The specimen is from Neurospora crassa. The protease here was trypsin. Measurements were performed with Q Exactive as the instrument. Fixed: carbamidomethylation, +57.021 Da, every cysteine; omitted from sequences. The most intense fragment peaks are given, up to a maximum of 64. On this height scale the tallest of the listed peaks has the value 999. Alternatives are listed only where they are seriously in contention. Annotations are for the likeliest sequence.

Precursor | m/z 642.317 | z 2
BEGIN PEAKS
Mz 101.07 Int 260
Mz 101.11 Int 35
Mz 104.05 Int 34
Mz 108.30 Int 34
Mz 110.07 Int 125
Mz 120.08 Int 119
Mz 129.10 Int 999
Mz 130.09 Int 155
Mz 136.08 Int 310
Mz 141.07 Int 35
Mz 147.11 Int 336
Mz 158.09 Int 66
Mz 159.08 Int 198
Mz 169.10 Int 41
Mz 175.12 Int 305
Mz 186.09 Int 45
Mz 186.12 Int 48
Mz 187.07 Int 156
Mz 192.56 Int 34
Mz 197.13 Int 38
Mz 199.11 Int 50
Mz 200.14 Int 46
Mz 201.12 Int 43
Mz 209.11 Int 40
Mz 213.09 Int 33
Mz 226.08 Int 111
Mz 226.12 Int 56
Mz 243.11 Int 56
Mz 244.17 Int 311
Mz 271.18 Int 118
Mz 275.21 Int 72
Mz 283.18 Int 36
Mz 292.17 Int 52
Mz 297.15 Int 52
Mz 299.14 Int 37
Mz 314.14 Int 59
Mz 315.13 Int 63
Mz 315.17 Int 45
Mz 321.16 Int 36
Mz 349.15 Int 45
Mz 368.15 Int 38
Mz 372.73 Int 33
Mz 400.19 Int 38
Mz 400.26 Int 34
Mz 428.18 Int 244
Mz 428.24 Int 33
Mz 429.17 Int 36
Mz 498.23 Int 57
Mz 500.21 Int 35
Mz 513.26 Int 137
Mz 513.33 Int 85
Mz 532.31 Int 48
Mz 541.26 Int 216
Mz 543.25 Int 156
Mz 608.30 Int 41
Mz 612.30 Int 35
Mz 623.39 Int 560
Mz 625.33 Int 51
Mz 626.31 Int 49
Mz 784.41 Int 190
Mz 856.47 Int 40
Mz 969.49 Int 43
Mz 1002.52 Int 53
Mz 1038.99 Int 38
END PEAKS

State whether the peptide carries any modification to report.
No.

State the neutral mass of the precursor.
By the relation M = (m/z − 1.00728) × 2, M is 1282.619 Da.

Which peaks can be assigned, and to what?
147.11 [y1], 244.17 [y2], 784.41 [y7], 428.24 [y8 2+], 969.49 [y9], 187.07 [b2], 315.13 [b3], 429.17 [b4], 500.21 [b5], 129.10 [y1-H2O], 130.09 [y1-NH3], 159.08 [a2], 314.14 [internal-PTD], 428.18 [internal-PTDN], 541.26 [internal-PTDNI], 101.07 [immonium Q], 101.11 [immonium K]

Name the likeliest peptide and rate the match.
DAQNAPTDNIPK
Certainty: high

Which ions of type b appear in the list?
b2, b3, b4 and b5.

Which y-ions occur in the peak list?
y1, y2, y7, y8 and y9.